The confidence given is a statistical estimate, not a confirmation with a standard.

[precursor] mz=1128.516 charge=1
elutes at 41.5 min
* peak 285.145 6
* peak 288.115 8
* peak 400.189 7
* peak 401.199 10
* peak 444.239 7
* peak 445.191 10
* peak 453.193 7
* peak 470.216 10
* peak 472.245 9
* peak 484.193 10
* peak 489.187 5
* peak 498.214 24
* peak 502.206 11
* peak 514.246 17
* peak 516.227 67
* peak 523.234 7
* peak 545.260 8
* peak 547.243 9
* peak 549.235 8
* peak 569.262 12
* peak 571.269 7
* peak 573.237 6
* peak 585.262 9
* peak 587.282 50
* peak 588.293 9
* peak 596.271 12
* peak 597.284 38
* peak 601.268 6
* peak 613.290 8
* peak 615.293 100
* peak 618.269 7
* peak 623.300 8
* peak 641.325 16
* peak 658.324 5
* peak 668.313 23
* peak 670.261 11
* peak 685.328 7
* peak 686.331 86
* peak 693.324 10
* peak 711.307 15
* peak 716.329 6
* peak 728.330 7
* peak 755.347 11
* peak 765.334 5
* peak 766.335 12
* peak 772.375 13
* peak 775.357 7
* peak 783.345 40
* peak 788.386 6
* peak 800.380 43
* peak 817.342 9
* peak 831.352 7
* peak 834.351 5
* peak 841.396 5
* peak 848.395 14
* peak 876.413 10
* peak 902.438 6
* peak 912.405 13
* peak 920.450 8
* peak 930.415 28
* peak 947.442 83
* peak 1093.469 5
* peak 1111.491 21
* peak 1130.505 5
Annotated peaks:
mz,ion
514.25,y4
613.29,y5
728.33,y6
841.40,y7
288.12,b3
401.20,b4
516.23,b5
615.29,b6
686.33,b7
800.38,b8
947.44,b9
596.27,y5-NH3
711.31,y6-NH3
498.21,b5-H2O
597.28,b6-H2O
668.31,b7-H2O
783.35,b8-NH3
930.42,b9-NH3
772.38,a8
1111.49,parent-NH3
445.19,int(TDLD)
Candidates, best first:
  ATDLDVANFY (99%)
Modifications: none
Molecular formula: C51H73N11O18
Monoisotopic mass: 1127.5135 Da
Bond coverage: 7 of 9
Source protein: Gem-associated protein 7 (GEMIN7, Q9H840)
Organism: Homo sapiens
Neutral mass: 1127.509 Da
Order taken from the database: A1-D3

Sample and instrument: Sample species: Homo sapiens. Recorded for this sample: material: pleural effusion cells; clinical group: epithelioid malignant pleural mesothelioma; extract: HLA class I peptides (W6/32 immunoprecipitation). Sample preparation did not include digestion with a protease. The mass spectrometer was Bruker Daltonics timsTOF series.